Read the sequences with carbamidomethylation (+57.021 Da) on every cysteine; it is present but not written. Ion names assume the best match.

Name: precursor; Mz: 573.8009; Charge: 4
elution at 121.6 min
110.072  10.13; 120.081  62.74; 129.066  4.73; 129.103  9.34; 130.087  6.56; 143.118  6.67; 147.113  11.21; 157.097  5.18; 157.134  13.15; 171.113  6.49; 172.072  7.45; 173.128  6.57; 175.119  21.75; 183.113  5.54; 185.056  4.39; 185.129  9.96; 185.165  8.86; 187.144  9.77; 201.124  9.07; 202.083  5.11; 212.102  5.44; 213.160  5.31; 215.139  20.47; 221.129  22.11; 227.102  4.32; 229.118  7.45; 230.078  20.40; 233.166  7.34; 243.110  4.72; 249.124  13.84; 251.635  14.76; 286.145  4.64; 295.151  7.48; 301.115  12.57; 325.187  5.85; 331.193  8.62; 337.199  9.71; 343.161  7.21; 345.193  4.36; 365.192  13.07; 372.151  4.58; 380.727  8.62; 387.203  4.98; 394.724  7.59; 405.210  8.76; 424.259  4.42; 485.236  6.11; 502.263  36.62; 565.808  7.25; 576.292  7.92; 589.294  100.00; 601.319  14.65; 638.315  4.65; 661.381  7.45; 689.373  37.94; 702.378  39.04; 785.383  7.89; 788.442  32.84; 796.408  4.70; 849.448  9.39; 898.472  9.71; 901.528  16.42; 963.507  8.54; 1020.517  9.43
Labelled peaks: immonium H 110.07, immonium F 120.08, internal AG 129.07, a(2) 143.12, b(2) 171.11, internal GN 172.07, internal IS-CO 173.13, y(1) 175.12, internal IS-H2O 183.11, internal IV-CO 185.17, internal IS 201.12, internal NN(deam)-CO 202.08, internal PN 212.10, internal IV 213.16, internal NN(deam) 230.08, internal AGN 243.11, y(4)²⁺ 251.64, y(5)-H2O²⁺ 286.15, y(5)²⁺ 295.15, internal NN(deam)A 301.12, internal PNI 325.19, a(4) 337.20, internal INN(deam) 343.16, b(7)²⁺ 345.19, b(4) 365.19, internal NN(deam)AA 372.15, y(3)-H2O 387.20, b(8)²⁺ 394.72, y(3) 405.21, internal PNIV 424.26, y(4)-NH3 485.24, y(4) 502.26, b(11)²⁺ 565.81, b(6) 576.29, y(5) 589.29, b(12)²⁺ 601.32, a(7) 661.38, b(7) 689.37, y(6) 702.38, b(8) 788.44, y(7) 849.45, b(9) 901.53, y(9) 1020.52
Peptide matches:
1) VAGHPNIVINN(deam)AAGNFISPTER (50%)
2) VAGHPNIVIN(deam)NAAGNFISPTER (45%)
The doubt is over which residue is modified.
From protein: 2,4-dienoyl-CoA reductase [(3E)-enoyl-CoA-producing], mitochondrial (DECR1, Q16698); Location: 134-155; Organism: Homo sapiens; Neutral mass: 2291.174 Da

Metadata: Species of origin: Homo sapiens. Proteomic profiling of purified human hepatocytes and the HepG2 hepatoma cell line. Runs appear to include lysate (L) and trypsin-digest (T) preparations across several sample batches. Experimental condition: method: Q Exactive, LC-MS/MS. Cleavage enzyme: trypsin. The peptide ions were fragmented by HCD.